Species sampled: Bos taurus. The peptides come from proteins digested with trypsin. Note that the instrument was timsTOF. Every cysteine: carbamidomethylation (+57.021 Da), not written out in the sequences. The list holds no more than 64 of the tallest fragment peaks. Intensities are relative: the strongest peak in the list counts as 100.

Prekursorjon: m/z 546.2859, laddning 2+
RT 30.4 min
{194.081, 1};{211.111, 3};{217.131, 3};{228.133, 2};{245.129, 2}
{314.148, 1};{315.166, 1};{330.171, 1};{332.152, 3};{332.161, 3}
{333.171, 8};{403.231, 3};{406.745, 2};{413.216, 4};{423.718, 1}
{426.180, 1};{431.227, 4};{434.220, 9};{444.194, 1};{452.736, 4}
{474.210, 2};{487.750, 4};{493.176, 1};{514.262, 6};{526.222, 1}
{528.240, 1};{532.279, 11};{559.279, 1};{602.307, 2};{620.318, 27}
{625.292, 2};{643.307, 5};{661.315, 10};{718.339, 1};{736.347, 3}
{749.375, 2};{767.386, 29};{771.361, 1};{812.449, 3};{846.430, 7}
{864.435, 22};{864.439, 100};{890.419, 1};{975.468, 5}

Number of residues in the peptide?
10 residues in total.

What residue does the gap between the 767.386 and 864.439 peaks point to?
The gap is 97.053, which matches proline (P), residue mass 97.053.

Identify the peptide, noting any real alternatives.
VQPFSVTEGK
Probability correct: 99%

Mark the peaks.
b2 228.133, y3-H2O 315.166, y3 333.171, y8-H2O++ 423.718, PFSV internal 431.227, y4 434.220, y9-H2O++ 487.750, b5 559.279, y6-H2O 602.307, y6 620.318, PFSVTE internal 661.315, y7-H2O 749.375, y7 767.386, y8-H2O 846.430, y8 864.439, y9-NH3 975.468

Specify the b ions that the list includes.
b2 and b5.

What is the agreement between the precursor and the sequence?
Theoretical m/z 546.2902; mass error -7.9 ppm.

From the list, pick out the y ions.
y3, y4, y6, y7 and y8.